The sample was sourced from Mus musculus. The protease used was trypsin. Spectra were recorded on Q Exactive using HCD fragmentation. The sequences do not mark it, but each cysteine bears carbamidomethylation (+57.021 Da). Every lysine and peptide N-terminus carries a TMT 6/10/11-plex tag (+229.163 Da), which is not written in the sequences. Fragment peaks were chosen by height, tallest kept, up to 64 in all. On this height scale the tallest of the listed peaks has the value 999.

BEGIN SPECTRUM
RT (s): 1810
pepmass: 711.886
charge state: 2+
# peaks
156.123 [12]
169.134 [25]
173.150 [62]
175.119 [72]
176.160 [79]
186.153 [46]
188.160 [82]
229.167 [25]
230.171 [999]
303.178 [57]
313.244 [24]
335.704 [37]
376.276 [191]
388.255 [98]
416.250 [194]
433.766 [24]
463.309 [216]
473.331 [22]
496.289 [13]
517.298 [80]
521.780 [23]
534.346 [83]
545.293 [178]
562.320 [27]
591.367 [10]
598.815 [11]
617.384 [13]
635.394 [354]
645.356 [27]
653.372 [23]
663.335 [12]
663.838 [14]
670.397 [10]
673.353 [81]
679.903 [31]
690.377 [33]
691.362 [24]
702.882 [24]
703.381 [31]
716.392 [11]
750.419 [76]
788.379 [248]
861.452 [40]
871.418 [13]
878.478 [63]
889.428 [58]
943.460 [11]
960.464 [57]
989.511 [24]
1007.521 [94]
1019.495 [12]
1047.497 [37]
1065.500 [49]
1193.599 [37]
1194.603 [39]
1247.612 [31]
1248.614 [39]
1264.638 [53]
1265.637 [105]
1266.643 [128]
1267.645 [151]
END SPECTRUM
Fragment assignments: 230.171 (cleaved tag), 376.276 (y1), 388.255 (a1), 416.250 (b1), 463.309 (y2), 517.298 (a2), 534.346 (y3), 545.293 (b2), 617.384 (y4-H2O), 635.394 (y4), 645.356 (a3), 673.353 (b3), 702.882 (p-H2O^2+), 703.381 (p-H2O^2+ 13C), 750.419 (y5), 788.379 (b4), 861.452 (y6-NH3), 871.418 (b5-H2O), 878.478 (y6), 889.428 (b5), 960.464 (b6), 989.511 (y7-H2O), 1007.521 (y7), 1019.495 (a7), 1047.497 (b7)
Best match: WEQDTASK [0.99]
Modifications: only the fixed ones | Monoisotopic mass: 1421.7556 Da | Protein match: Smoothelin-like protein 2 (Smtnl2, Q8CI12) | Location: 318-325 | Organism: Mus musculus | Stretches of unproven order: none